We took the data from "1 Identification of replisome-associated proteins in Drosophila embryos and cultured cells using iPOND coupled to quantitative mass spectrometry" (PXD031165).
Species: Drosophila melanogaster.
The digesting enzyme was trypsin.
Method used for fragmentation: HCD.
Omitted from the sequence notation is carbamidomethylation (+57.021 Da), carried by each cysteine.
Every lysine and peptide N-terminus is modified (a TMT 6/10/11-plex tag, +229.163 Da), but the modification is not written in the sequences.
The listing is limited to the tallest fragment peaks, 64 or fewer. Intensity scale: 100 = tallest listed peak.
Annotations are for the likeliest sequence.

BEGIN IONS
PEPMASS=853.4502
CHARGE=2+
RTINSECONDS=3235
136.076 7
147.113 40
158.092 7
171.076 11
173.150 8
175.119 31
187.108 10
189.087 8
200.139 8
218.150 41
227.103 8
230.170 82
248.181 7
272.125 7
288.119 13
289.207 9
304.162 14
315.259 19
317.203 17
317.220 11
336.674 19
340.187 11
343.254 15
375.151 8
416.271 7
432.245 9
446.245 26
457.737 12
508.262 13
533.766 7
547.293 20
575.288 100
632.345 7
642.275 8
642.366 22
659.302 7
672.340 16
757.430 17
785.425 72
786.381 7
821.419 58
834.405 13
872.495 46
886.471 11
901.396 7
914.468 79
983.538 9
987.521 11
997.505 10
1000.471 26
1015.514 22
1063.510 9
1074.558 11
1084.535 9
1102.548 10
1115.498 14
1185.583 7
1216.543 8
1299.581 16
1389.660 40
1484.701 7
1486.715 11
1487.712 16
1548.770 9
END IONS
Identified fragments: 175.119 = y1 +R | 872.495 = y10 | 987.521 = y11 +D | 1074.558 = y12 +S | 317.203 = b1 +S | 416.271 = b2 +V | 632.345 = b4 +SE | 834.405 = b6 +SD | 1063.510 = b9 +GTA | 158.092 = y1-NH3 | 1185.583 = y13-H2O | 289.207 = a1 | 230.170 = intact tag
Candidate peptides:
1. SVSESDGTAVIAAGGR	0.90
Matched intensity: 21%
Measured neutral mass: 1704.886 Da